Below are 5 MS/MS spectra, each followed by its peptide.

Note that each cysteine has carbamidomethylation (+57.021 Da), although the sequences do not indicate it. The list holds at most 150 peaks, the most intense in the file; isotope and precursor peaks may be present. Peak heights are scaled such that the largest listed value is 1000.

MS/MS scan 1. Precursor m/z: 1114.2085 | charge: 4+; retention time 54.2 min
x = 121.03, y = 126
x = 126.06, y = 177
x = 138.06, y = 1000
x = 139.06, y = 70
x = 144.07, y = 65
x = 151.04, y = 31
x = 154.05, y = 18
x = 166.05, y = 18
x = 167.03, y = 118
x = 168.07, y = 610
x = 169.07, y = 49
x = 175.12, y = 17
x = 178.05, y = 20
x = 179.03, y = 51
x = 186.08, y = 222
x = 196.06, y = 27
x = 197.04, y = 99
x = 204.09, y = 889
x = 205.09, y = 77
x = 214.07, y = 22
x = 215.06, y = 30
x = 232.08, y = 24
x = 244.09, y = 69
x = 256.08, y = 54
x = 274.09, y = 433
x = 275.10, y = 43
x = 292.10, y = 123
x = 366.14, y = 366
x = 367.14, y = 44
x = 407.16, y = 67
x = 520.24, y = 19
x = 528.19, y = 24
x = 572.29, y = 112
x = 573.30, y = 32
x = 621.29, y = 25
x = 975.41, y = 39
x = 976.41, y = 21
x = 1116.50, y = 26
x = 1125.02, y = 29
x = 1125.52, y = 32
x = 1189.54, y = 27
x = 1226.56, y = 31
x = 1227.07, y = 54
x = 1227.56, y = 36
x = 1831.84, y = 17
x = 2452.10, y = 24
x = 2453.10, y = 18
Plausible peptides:
#1 DQYITPEN[+2204.7724]VTIQCDPHYR, fairly high, 90%
Chemical formula: C181H281N33O94S; Calculated monoisotopic mass: 4452.7943 Da; Taxon: Equus caballus; Order not shown by the fragments: D1-Q2, P6-V9, T10-I11, Q12-D14, P15-Y17
What each peak is: 138.06 -> ox HexNAc fragment, 204.09 -> ox HexNAc, 168.07 -> ox HexNAc-2H2O, 274.09 -> ox NeuAc-H2O, 366.14 -> ox HexHexNAc, 186.08 -> ox HexNAc-H2O, 292.10 -> ox NeuAc, 572.29 -> y4, 205.09 -> ox HexNAc isotope, 139.06 -> ox HexNAc fragment isotope, 244.09 -> b2, 407.16 -> b3, 144.07 -> ox HexNAc fragment, 1227.07 -> Y1^2 isotope, 169.07 -> ox HexNAc-2H2O isotope, 367.14 -> ox HexHexNAc isotope, 275.10 -> ox NeuAc-H2O isotope, 975.41 -> y7, 1227.56 -> Y1^2 2nd isotope, 573.30 -> y4 isotope, 1125.52 -> Y0^2 isotope, 1226.56 -> Y1^2, 1125.02 -> Y0^2, 1189.54 -> y9, 621.29 -> b5, 528.19 -> ox Hex2HexNAc, 2452.10 -> Y1, 976.41 -> y7 isotope, 520.24 -> b4, 2453.10 -> Y1 isotope, 175.12 -> y1

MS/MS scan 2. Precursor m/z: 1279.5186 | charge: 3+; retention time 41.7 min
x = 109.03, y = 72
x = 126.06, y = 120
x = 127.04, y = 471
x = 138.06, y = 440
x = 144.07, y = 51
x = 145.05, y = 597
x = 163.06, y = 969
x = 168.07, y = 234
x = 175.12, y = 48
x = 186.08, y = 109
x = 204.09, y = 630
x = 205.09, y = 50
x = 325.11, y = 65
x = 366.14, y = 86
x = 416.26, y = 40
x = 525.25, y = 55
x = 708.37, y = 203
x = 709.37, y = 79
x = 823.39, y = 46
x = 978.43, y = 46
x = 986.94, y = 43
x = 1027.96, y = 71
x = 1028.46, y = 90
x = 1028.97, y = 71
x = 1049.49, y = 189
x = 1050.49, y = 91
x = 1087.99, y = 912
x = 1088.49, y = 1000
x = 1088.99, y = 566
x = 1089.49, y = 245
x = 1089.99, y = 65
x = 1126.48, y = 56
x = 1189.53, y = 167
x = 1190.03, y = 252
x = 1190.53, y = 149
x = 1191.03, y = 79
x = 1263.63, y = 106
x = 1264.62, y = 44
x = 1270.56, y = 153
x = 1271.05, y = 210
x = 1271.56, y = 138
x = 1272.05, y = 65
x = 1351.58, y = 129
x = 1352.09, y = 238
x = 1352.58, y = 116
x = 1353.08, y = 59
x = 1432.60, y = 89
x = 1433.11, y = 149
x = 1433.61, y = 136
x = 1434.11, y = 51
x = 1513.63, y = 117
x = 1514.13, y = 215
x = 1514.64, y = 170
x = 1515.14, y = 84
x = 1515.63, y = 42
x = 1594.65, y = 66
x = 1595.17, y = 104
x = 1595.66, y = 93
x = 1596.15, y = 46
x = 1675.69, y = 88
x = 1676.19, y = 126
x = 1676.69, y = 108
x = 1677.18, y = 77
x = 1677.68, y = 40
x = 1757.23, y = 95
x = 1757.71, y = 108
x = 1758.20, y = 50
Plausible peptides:
#1 YRCN[+1864.6342]DTIPEDYEIQR, fairly high, 90%
Chemical formula: C153H242N26O85S; Calculated monoisotopic mass: 3835.5134 Da; Taxon: Equus caballus; Order not shown by the fragments: Y1-D5, T6-I7, P8-E9, Y11-E12, I13-Q14
What each peak is: 1088.49 -> Y1^2 isotope, 1087.99 -> Y1^2, 204.09 -> ox HexNAc, 1088.99 -> Y1^2 2nd isotope, 138.06 -> ox HexNAc fragment, 1190.03 -> Y2^2 isotope, 1089.49 -> Y1^2 3rd isotope, 1352.09 -> Y4^2 isotope, 168.07 -> ox HexNAc-2H2O, 1271.05 -> Y3^2 isotope, 708.37 -> y5, 1049.49 -> y8, 1189.53 -> Y2^2, 1270.56 -> Y3^2, 1190.53 -> Y2^2 2nd isotope, 1433.11 -> Y5^2 isotope, 1271.56 -> Y3^2 2nd isotope, 1433.61 -> Y5^2 2nd isotope, 1351.58 -> Y4^2, 1352.58 -> Y4^2 2nd isotope, 186.08 -> ox HexNAc-H2O, 1263.63 -> y10, 1050.49 -> y8 isotope, 1432.60 -> Y5^2, 366.14 -> ox HexHexNAc, 1191.03 -> Y2^2 3rd isotope, 709.37 -> y5 isotope, 1272.05 -> Y3^2 3rd isotope, 1353.08 -> Y4^2 3rd isotope, 525.25 -> y8^2, 1434.11 -> Y5^2 3rd isotope, 144.07 -> ox HexNAc fragment, 205.09 -> ox HexNAc isotope, 175.12 -> y1, 823.39 -> y6, 1264.62 -> y10 isotope, 416.26 -> y3

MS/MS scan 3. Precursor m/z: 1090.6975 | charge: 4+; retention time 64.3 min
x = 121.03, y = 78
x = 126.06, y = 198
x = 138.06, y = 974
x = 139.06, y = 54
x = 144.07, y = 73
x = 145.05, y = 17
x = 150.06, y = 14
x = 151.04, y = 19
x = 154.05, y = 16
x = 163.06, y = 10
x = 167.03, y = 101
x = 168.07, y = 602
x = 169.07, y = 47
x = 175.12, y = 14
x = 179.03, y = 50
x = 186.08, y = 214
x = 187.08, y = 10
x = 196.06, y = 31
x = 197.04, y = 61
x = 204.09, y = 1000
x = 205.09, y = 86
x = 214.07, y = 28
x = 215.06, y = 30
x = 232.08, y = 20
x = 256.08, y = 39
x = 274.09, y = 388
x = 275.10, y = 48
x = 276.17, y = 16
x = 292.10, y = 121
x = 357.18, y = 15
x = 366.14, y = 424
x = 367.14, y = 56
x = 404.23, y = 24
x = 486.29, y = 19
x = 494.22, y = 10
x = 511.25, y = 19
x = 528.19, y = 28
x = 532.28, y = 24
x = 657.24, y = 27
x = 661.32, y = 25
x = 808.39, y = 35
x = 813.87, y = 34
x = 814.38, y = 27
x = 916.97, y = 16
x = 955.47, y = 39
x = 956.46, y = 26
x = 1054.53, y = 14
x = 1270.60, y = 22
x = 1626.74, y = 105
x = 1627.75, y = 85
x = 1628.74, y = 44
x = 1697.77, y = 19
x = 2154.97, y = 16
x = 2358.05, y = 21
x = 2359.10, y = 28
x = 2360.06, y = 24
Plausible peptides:
#1 EN[+2204.7724]LTAPGSDSEVFFEQGATR, fairly high, 90%
Chemical formula: C176H275N31O96; Calculated monoisotopic mass: 4358.7590 Da; Taxon: Equus caballus; Order not shown by the fragments: E1-L3, P6-D9, S10-E11, G17-A18
What each peak is: 204.09 -> ox HexNAc, 138.06 -> ox HexNAc fragment, 168.07 -> ox HexNAc-2H2O, 366.14 -> ox HexHexNAc, 274.09 -> ox NeuAc-H2O, 186.08 -> ox HexNAc-H2O, 292.10 -> ox NeuAc, 1626.74 -> y15, 205.09 -> ox HexNAc isotope, 1627.75 -> y15 isotope, 144.07 -> ox HexNAc fragment, 367.14 -> ox HexHexNAc isotope, 139.06 -> ox HexNAc fragment isotope, 275.10 -> ox NeuAc-H2O isotope, 169.07 -> ox HexNAc-2H2O isotope, 1628.74 -> y15 2nd isotope, 955.47 -> y8, 808.39 -> y7, 813.87 -> y15^2, 528.19 -> ox Hex2HexNAc, 657.24 -> ox HexHexNAcNeuAc, 814.38 -> y15^2 isotope, 956.46 -> y8 isotope, 661.32 -> y6, 532.28 -> y5, 404.23 -> y4, 1270.60 -> y11, 2358.05 -> Y1, 1697.77 -> y16, 511.25 -> b5-H2O, 276.17 -> y2, 2154.97 -> Y0, 357.18 -> b3, 175.12 -> y1, 1054.53 -> y9, 187.08 -> ox HexNAc-H2O isotope

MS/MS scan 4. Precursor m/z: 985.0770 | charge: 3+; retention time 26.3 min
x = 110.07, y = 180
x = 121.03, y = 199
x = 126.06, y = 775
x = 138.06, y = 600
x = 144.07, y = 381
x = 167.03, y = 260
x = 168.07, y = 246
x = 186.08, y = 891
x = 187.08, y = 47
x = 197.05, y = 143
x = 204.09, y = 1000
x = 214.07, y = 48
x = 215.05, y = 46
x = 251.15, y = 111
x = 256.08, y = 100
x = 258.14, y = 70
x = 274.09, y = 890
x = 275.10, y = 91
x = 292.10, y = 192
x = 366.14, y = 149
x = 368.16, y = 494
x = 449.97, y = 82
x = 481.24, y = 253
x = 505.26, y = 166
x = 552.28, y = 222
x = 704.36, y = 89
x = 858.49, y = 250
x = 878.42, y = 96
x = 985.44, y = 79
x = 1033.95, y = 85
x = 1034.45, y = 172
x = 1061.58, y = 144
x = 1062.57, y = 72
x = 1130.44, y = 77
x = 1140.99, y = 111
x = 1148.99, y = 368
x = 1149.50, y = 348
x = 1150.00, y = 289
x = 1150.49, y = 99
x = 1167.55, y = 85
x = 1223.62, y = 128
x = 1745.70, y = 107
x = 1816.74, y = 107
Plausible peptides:
#1 TEHLASCSEDSTTSSAQTQEK, carrying O-linked sugar of composition HexNAc1Hex1NeuAc1 (+656.228 Da) at an undetermined site, fairly high, 90%
What each peak is: 204.09 -> ox HexNAc, 186.08 -> ox HexNAc-H2O, 274.09 -> ox NeuAc-H2O, 138.06 -> ox HexNAc fragment, 368.16 -> b3, 144.07 -> ox HexNAc fragment, 1148.99 -> Y0^2, 1149.50 -> Y0^2 isotope, 1150.00 -> Y0^2 2nd isotope, 481.24 -> b4, 168.07 -> ox HexNAc-2H2O, 552.28 -> b5, 292.10 -> ox NeuAc, 110.07 -> H immonium, 1034.45 -> y19^2 isotope, 505.26 -> y4, 366.14 -> ox HexHexNAc, 251.15 -> int(HL), 1816.74 -> y17, 1745.70 -> y16, 1150.49 -> Y0^2 3rd isotope, 878.42 -> y8, 275.10 -> ox NeuAc-H2O isotope, 704.36 -> y6, 1167.55 -> y11, 1033.95 -> y19^2, 1130.44 -> b10, 258.14 -> y2-H2O, 187.08 -> ox HexNAc-H2O isotope

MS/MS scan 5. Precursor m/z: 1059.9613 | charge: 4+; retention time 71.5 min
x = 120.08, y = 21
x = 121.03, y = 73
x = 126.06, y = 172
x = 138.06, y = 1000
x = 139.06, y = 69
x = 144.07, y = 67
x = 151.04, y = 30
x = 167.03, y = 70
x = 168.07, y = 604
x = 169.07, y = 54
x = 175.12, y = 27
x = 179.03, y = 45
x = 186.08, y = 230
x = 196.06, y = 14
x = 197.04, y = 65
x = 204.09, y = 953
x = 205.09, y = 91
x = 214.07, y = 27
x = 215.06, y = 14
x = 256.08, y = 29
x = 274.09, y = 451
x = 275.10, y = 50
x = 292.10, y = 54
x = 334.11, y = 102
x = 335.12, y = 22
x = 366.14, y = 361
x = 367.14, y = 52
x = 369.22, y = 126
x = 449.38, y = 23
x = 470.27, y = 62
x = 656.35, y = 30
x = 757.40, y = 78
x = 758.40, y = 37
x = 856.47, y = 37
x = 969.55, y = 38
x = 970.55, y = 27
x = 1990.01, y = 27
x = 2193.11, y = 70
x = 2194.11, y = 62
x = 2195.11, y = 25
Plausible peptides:
#1 FIN[+2245.7990]ETESTVIVTWTPPR at M+1, fairly high, 90%
Chemical formula: C177H279N29O89; Calculated monoisotopic mass: 4234.8197 Da; Taxon: Equus caballus; Order not shown by the fragments: F1-V9
What each peak is: 138.06 -> ox HexNAc fragment, 204.09 -> ox HexNAc, 168.07 -> ox HexNAc-2H2O, 274.09 -> ox NeuAc-H2O, 366.14 -> ox HexHexNAc, 186.08 -> ox HexNAc-H2O, 369.22 -> y3, 205.09 -> ox HexNAc isotope, 757.40 -> y6, 2193.11 -> Y1, 139.06 -> ox HexNAc fragment isotope, 144.07 -> ox HexNAc fragment, 2194.11 -> Y1 isotope, 470.27 -> y4, 292.10 -> ox NeuAc, 169.07 -> ox HexNAc-2H2O isotope, 367.14 -> ox HexHexNAc isotope, 275.10 -> ox NeuAc-H2O isotope, 969.55 -> y8, 758.40 -> y6 isotope, 856.47 -> y7, 656.35 -> y5, 1990.01 -> Y0, 970.55 -> y8 isotope, 175.12 -> y1, 2195.11 -> Y1 2nd isotope, 120.08 -> F immonium

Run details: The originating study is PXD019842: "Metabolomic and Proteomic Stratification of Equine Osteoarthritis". Sample organism: Equus caballus. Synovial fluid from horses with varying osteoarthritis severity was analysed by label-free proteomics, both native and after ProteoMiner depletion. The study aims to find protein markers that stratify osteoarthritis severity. Proteins were subjected to digestion with trypsin. Instrument used: Q Exactive.